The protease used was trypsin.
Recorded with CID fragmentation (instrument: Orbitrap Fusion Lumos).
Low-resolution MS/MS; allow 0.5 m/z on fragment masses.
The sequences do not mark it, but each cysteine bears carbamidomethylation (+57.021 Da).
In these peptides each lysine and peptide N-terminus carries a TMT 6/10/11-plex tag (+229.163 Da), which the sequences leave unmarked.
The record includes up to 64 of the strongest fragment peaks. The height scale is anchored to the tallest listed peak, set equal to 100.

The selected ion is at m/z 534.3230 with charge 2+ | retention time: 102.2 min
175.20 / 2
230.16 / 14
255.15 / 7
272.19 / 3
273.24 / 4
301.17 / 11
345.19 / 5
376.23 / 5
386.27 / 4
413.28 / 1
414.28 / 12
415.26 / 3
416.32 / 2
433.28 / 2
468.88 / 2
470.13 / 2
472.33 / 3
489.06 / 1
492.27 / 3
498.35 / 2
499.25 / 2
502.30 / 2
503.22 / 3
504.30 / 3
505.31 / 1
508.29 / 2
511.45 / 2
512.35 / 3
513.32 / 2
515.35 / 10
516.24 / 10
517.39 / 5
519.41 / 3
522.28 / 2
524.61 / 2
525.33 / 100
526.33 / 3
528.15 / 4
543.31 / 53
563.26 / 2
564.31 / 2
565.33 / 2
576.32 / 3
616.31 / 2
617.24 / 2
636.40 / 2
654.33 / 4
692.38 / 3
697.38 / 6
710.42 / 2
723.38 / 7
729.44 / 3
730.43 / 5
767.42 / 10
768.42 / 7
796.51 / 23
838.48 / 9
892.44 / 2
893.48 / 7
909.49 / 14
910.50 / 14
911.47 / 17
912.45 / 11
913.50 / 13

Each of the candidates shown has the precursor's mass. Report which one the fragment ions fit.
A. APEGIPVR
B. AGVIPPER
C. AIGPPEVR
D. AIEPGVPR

D.

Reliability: very strong
Interpreted peaks: y1 at 175.20, y2-NH3 at 255.15, y2 at 272.19, a1 at 273.24, b1 at 301.17, a2 at 386.27, b2 at 414.28, b2 isotope at 415.26, y5-NH3 at 508.29, a3 at 515.35, b3 at 543.31, y6 at 654.33, b5 at 697.38, y7 at 767.42, b6 at 796.51, b7 at 893.48